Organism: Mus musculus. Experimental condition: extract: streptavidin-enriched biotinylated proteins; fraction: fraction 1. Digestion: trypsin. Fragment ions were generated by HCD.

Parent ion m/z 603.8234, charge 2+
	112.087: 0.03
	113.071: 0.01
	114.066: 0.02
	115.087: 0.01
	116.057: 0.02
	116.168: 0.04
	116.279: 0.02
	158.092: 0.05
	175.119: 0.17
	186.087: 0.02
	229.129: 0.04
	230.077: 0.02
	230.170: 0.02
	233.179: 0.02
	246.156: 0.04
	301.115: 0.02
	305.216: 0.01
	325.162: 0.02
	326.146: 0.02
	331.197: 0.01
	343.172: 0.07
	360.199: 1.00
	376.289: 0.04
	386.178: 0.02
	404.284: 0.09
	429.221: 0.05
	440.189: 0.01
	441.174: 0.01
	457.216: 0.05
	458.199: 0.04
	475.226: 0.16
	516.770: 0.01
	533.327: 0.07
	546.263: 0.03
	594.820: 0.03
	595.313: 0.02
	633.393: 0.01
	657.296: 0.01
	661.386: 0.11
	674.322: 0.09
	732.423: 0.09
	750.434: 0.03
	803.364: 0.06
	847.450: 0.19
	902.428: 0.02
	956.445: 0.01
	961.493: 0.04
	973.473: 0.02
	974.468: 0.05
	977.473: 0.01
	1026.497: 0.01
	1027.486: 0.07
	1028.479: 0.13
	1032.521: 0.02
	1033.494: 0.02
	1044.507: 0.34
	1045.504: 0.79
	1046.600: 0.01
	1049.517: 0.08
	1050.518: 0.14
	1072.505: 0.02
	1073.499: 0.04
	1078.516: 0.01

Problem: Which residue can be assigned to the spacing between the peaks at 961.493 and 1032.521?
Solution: Gap 71.028: alanine (A), residue mass 71.037.

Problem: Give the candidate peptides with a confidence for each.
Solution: [TMTpro]-VEQAN[Deamidated]NAR
Estimated confidence: confident

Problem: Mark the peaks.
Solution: 360.199 [y(3)], 847.450 [b(5)], 175.119 [y(1)], 475.226 [y(4)], 661.386 [b(3)], 404.284 [b(1)], 732.423 [b(4)], 674.322 [y(6)], 533.327 [b(2)], 343.172 [y(3)-17], 803.364 [y(7)], 457.216 [y(4)-18], 158.092 [y(1)-17], 246.156 [y(2)], 229.129 [y(2)-17], 376.289 [a(1)], 458.199 [y(4)-17], 961.493 [b(6)], 112.087 [imm. R-17], 594.820 [prec-18^2], 546.263 [y(5)], 230.077 [internal N[Deamidated]N], 301.115 [internal AN[Deamidated]N], 1032.521 [b(7)], 186.087 [internal NA], 595.313 [prec-17^2], 305.216 [whole tag], 657.296 [y(6)-17], 633.393 [a(3)]

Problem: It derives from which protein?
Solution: Unconventional myosin-VI (Myo6, Q64331), residues 413 to 420.

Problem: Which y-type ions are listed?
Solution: y1, y2, y3, y4, y5, y6 and y7.